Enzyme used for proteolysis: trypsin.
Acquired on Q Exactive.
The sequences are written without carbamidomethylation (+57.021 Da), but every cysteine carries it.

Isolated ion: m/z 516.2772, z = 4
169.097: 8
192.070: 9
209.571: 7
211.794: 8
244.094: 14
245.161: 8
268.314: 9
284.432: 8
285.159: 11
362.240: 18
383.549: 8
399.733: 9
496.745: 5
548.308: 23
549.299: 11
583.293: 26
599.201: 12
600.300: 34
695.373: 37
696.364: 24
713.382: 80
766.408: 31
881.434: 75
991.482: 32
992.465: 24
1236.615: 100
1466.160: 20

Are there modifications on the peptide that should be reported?
Modifications to report: none.

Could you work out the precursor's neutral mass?
Neutral mass: 2061.080 Da; formula: (m/z − 1.00728) × 4.

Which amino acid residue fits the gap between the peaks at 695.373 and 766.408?
With a residue mass of 71.037, alanine (A) matches the gap of 71.035.

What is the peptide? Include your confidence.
{"LDKDQLIAGVQDAFADKSK": 0.99}

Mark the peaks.
1236.615  y12
713.382  b6
881.434  y8
695.373  y6
600.300  b5
991.482  y9-H2O
766.408  y7
583.293  y11^2
992.465  y9-NH3
696.364  b6-NH3
548.308  y5
362.240  y3
244.094  DQ internal
496.745  y9-NH3^2